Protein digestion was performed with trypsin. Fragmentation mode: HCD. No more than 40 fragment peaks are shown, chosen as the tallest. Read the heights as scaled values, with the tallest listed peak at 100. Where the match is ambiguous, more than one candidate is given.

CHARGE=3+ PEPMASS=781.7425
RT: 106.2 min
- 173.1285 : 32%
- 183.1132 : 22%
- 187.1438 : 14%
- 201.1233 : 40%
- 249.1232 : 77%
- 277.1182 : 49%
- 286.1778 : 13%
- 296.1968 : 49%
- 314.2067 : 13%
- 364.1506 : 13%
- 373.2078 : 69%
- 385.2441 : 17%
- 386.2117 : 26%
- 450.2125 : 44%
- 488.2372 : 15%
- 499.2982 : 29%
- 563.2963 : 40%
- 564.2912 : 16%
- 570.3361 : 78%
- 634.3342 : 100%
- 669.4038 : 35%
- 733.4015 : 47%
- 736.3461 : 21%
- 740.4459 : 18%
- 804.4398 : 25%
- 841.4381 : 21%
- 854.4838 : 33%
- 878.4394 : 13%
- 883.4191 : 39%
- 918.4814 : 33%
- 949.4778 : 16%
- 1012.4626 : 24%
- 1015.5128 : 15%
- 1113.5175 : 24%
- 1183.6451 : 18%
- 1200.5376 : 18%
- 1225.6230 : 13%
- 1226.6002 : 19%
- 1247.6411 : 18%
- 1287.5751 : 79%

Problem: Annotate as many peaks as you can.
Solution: 450.2125 y4; 563.2963 y5 +L; 634.3342 y6 +A; 733.4015 y7 +V; 804.4398 y8 +A; 918.4814 y9 +N; 1247.6411 y12 +ETV; 841.4381 y16²⁺; 1015.5128 y19²⁺ +AYN; 201.1233 b2 +VT; 314.2067 b3 +L; 385.2441 b4 +A; 1225.6230 b11; 386.2117 y4-CH4SO; 499.2982 y5-CH4SO; 570.3361 y6-CH4SO; 669.4038 y7-CH4SO; 740.4459 y8-CH4SO; 854.4838 y9-CH4SO; 1183.6451 y12-CH4SO; 183.1132 b2-H2O; 296.1968 b3-H2O; 173.1285 a2; 286.1778 int. TLA

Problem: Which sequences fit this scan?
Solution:
1) VTLAYNPSHLETVNAVALGM[+15.9949]AR: confident, 99%

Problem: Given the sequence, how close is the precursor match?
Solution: Calculation gives m/z 781.7424, hence an error of +0.2 ppm.

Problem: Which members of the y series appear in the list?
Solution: y4, y5, y6, y7, y8, y9, y12, y16 and y19.

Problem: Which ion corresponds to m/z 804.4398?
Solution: m/z 804.4398 is y8: the last 8 residues (AVALGMAR), charge 1+.

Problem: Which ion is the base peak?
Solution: The signal at m/z 634.3342 corresponds to y6, namely the last 6 residues (ALGMAR), charge 1+.